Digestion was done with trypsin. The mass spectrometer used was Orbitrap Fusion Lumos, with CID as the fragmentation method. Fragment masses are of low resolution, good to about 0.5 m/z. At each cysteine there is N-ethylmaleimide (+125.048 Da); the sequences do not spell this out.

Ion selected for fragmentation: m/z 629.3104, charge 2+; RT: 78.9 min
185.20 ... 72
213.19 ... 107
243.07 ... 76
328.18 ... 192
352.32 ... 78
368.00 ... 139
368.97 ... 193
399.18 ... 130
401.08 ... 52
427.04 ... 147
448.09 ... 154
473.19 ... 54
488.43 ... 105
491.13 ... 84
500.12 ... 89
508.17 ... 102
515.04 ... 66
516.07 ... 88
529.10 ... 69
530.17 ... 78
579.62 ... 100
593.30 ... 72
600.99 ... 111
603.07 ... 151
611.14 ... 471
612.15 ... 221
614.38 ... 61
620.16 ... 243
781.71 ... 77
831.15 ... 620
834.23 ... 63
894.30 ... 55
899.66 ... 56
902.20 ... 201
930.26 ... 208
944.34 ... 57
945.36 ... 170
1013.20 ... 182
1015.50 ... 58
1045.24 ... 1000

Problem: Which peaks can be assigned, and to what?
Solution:
y5: 603.07
y6: 831.15
y7: 930.26
y8: 1045.24
y9²⁺: 579.62
b2: 213.19
b3: 328.18
b4: 427.04
a4 or y3-H2O: 399.18
prec-H2O²⁺: 620.16

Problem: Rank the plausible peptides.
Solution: VLDVCDALER (prob. 99%)

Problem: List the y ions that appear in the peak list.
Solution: y5, y6, y7, y8 and y9.

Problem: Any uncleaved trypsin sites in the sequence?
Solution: Zero missed sites.

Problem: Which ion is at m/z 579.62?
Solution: m/z 579.62 is due to y9²⁺, that is, the last 9 residues (LDVCDALER), charge 2+.

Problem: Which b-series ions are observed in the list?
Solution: b2, b3 and b4.